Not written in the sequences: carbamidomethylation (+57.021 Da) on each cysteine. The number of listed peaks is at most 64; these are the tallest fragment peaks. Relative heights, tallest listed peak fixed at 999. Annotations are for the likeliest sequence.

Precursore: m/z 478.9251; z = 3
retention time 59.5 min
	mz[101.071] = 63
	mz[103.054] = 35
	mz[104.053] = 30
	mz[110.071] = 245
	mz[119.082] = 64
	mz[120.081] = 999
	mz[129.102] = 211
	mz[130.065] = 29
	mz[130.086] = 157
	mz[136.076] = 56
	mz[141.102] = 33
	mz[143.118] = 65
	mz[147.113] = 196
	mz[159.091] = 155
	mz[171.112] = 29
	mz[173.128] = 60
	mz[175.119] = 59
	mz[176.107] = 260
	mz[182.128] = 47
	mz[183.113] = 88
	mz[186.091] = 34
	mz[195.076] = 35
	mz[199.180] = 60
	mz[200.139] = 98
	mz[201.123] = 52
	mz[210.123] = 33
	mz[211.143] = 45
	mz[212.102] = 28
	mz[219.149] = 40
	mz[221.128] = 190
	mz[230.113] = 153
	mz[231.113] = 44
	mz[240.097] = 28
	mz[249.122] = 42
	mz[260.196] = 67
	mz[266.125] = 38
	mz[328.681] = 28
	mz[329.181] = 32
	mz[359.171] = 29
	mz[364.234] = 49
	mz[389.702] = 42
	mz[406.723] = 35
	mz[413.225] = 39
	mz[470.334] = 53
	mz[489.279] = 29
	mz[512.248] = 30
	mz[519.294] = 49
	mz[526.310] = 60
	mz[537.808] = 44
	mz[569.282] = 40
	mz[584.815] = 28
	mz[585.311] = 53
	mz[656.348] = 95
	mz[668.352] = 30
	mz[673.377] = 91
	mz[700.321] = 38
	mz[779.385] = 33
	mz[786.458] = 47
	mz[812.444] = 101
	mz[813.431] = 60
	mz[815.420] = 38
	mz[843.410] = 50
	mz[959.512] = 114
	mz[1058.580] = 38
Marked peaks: 147.11 [y1 +K]; 260.20 [y2 +L]; 519.29 [y4 +QM]; 656.35 [y5 +H]; 328.68 [y5++]; 812.44 [y7 +GV]; 406.72 [y7++]; 959.51 [y8 +F]; 1058.58 [y9 +V]; 249.12 [b2 +FT]; 129.10 [y1-H2O]; 130.09 [y1-NH3]; 585.31 [y10-NH3++]; 231.11 [b2-H2O]; 359.17 [b3-H2O]; 221.13 [a2]; 212.10 [internal TQ-H2O]; 230.11 [internal TQ]; 266.13 [internal HQ]; 329.18 [internal TQV]; 101.07 [immonium Q]; 104.05 [immonium M]; 110.07 [immonium H]; 120.08 [immonium F]
Interpretation: FTQVFGVHQMLK
Assignment confidence: almost certain, 99%
Competing matches: none
Molecular formula: C67H103N17O16S; Theoretical neutral mass: 1433.7489 Da; Precursor error: +3.2 ppm; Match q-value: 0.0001; From protein: Transmembrane protein 186 (TMEM186, Q96B77); Residues: 202-213; Species: Homo sapiens; Observed mass: 1433.753 Da; Order not shown by the fragments: F1-T2, G6-V7, Q9-M10

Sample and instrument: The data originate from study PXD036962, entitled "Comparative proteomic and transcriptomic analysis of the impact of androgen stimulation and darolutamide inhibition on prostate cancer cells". Sample organism: Homo sapiens. Sample conditions: strain: VCaP; material: prostate cancer cell line. enzyme=trypsin. Setup: Q Exactive Plus, HCD.